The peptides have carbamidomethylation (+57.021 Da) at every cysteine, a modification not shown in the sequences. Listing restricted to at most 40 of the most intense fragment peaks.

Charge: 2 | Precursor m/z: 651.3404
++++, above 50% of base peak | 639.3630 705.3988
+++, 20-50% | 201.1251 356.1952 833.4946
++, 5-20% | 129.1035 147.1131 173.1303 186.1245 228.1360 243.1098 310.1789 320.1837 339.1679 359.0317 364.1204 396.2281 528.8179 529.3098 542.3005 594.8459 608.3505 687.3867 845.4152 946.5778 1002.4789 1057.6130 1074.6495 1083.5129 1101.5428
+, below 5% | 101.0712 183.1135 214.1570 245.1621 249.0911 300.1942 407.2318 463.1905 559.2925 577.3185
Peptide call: TVVTM[Oxidation]DPPNVGR
ID confidence: probable, 90%
Chemical formula: C54H92N16O19S
Theoretical neutral mass: 1300.6445 Da
Precursor error: +16.7 ppm
Explained intensity: 36%
Measured neutral mass: 1300.666 Da
Annotation: 173.1303 is a_2 | 183.1135 is b_2-H2O | 201.1251 is b_2 | 300.1942 is b_3 | 320.1837 is y_6++ | 364.1204 is internal-TM[Oxidation]D | 463.1905 is internal-VTM[Oxidation]D | 639.3630 is y_6 | 1002.4789 is y_9 | 1101.5428 is y_10

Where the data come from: The proteins were cleaved with trypsin. Note that the data were acquired on Orbitrap Fusion Lumos with HCD fragmentation.